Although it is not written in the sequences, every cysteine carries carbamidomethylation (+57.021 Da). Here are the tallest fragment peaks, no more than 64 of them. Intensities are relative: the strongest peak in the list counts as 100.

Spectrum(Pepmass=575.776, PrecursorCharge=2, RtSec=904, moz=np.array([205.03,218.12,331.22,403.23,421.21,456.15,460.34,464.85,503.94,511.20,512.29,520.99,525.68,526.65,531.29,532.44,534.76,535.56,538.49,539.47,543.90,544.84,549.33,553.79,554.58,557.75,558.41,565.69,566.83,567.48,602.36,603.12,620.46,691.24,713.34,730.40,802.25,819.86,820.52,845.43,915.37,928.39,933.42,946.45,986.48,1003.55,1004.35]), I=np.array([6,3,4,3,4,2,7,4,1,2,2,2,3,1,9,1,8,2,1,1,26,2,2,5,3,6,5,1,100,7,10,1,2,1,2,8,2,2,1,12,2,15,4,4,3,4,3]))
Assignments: 218.12 is y2 +AK, 331.22 is y3 +L, 460.34 is y4 +E, 531.29 is y5 +A, 602.36 is y6 +A, 730.40 is y7 +Q, 845.43 is y8 +D, 946.45 is y9 +T, 1003.55 is y10 +G, 205.03 is b2 +M(ox)G, 421.21 is b4 +TD, 549.33 is b5 +Q, 691.24 is b7 +AA, 933.42 is b9 +EL, 713.34 is y7-NH3, 928.39 is y9-H2O, 403.23 is b4-H2O, 802.25 is b8-H2O, 915.37 is b9-H2O, 566.83 is prec-H2O(2+), 532.44 is y5 iso1
Matches: {"M(ox)GTDQAAELAK": 0.99}
PTMs: oxidation on M1 | Chemical formula: C46H79N13O19S | Theoretical neutral mass: 1149.5336 Da | Explained intensity: 68% | Neutral mass: 1149.537 Da | Residues the ladder does not order: A10-K11

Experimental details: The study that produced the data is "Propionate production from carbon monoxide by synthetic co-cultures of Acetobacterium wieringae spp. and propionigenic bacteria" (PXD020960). The study covers Acetobacterium wieringae and Anaerotignum neopropionicum DSM 3847. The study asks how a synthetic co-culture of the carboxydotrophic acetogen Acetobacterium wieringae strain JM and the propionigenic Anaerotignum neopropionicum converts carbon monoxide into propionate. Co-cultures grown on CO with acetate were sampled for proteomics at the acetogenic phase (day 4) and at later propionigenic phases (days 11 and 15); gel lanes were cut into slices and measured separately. Conditions of this sample: strain: Acetobacterium wieringae strain JM + Anaerotignum neopropionicum DSM 3847; material: cell pellet; treatment: carbon monoxide with 20 mM acetate; medium: basal medium with 1 mM formate, 0.1 g/L yeast extract, 20 mM acetate, CO/N2/CO2 (50:30:20) headspace; time: day 15; extract: SDS lysate, in-gel trypsin digest; fraction: gel slice 3. Protein digestion was performed with trypsin. Instrument used: LTQ Orbitrap. Fragmentation used: CID. MS2 resolution: low (0.5 m/z tolerance).